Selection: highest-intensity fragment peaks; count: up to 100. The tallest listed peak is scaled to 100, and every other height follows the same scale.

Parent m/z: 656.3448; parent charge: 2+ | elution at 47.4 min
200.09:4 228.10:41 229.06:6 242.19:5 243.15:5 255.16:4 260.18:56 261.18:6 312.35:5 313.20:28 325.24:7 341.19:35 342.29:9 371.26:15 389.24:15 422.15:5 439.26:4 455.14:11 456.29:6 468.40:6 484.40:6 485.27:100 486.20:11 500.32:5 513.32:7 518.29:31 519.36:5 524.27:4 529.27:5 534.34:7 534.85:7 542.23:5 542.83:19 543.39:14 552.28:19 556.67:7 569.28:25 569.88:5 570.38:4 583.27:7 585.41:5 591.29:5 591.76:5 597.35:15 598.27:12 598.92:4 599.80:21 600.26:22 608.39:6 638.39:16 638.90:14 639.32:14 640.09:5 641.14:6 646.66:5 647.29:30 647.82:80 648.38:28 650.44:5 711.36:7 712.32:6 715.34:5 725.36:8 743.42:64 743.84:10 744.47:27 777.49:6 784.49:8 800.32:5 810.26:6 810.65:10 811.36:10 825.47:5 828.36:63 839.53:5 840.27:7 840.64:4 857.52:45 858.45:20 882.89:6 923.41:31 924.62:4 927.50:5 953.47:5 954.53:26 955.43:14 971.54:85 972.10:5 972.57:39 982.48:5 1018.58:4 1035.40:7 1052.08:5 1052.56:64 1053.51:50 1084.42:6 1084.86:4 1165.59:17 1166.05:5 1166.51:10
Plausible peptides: {"[+42.0106]-ANLNNPKEELK": "99%"}
Modifications: acetylation on the N-terminus; Monoisotopic mass: 1310.6830 Da; Backbone bonds with an ion: 9 of 10; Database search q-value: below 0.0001; Protein: Protein kinase domain-containing protein (AB1Y20_020725, A0AB34JY93); Position in protein: 2-12; Taxon: Prymnesium parvum
Ion assignments:
y8	971.54
parent-H2O 2+	647.82
b9	1052.56
y6	743.42
y2	260.18
b9 iso1	1053.51
y7	857.52
b2	228.10
b3	341.19
y4	518.29
b8	923.41
a3	313.20
y8-NH3	954.53
b5	569.28
y10 2+	599.80
y7 iso1	858.45
y9 2+	542.83
b5-NH3	552.28
b10	1165.59
y3-H2O	371.26
y3	389.24
y8-NH3 iso1	955.43
b4	455.14
y6-H2O	725.36
b9-NH3	1035.40
b7-NH3	777.49
y4-H2O	500.32
y4 iso1	519.36
y2-H2O	242.19
y8-H2O	953.47
y7-H2O	839.53
a2	200.09

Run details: organism=Prymnesium parvum. The sample: strain: 12B1; material: lyophilized cell pellet; extract: tryptic peptides (urea/SDS lysate). Enzyme: trypsin. Spectra were acquired by CID fragmentation; the instrument was Orbitrap Fusion. Low-resolution MS/MS; allow 0.5 m/z on fragment masses.